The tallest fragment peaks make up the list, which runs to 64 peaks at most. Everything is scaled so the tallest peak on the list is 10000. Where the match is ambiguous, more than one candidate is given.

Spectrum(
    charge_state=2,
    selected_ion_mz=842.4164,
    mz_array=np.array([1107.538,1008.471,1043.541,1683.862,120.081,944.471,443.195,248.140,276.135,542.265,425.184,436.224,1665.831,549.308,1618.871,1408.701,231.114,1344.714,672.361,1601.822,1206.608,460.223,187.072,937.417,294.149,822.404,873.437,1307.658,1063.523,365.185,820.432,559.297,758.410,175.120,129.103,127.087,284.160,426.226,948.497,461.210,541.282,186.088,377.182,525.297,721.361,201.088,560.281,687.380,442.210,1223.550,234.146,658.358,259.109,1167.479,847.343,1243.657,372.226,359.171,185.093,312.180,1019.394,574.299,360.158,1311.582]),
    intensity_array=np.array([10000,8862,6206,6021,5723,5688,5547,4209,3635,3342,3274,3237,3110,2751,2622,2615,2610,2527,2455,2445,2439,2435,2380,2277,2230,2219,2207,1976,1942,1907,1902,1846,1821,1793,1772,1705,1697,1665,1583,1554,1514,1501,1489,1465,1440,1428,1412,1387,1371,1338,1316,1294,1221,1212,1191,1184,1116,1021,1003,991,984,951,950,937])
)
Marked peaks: 294.149 y2 +M[Oxidation]K, 365.185 y3 +A, 436.224 y4 +A, 549.308 y5 +I, 721.361 y7 +GD, 822.404 y8 +T, 1008.471 y10 +AD, 1107.538 y11 +V, 1206.608 y12 +V, 1307.658 y13 +T, 1408.701 y14 +T, 276.135 b2 +QF, 377.182 b3 +T, 129.103 y1-H2O, 372.226 y4-CH4SO, 758.410 y8-CH4SO, 873.437 y9-CH4SO, 944.471 y10-CH4SO, 1043.541 y11-CH4SO, 1243.657 y13-CH4SO, 259.109 b2-NH3, 359.171 b3-H2O, 360.158 b3-NH3, 460.223 b4-H2O, 658.358 b6-H2O, 248.140 a2, 187.072 internal-AD, 120.081 imm(F)
Assignment: QFTTVVADTGDIAAM[Oxidation]K (confidence 99%)
Modified residues: oxidation on M15; Calculated monoisotopic mass: 1682.8185 Da

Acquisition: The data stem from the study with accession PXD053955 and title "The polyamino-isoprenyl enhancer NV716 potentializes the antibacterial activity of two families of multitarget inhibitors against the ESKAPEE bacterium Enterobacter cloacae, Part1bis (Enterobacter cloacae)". Sample: Enterobacter cloacae. Cleavage enzyme: trypsin. The instrument used was Q Exactive Plus. Peaks come from MaxQuant's processed lists, in which most multiply charged fragments are given as 1+.